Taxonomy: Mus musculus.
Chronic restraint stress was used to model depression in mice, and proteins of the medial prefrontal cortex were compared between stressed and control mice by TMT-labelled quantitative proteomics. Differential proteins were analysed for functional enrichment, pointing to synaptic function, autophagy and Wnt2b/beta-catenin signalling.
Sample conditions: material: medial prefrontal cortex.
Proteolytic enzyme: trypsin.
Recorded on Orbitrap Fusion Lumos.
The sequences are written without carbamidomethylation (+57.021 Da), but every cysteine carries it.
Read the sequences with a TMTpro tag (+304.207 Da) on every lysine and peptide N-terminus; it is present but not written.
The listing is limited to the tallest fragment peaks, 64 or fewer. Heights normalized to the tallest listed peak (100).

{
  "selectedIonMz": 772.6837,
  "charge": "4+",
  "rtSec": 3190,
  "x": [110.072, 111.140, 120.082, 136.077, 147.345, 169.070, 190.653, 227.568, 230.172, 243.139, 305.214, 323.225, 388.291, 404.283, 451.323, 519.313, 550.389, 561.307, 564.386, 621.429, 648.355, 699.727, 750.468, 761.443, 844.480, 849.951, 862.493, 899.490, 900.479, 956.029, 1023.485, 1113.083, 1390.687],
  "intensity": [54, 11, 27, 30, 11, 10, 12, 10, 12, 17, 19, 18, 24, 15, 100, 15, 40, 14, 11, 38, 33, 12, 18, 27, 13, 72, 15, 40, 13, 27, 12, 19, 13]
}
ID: VDELTCEKDVLQGELEAVK (0.99)
Modifications: only the fixed ones
Calculated mass: 3086.6991 Da
Share of listed intensity explained: 61%
Bond coverage: 13 of 18
Taxon: Mus musculus
Order taken from the database: C6-D9, Q12-E14
Peak identities: 451.323 = y1, 849.951 = b9 2+, 550.389 = y2, 899.490 = b10 2+, 621.429 = y3, 648.355 = b3, 956.029 = b11 2+, 761.443 = b4, 1113.083 = b14 2+, 305.214 = intact tag, 750.468 = y4, 862.493 = b5, 519.313 = b2, 404.283 = b1, 844.480 = b5-H2O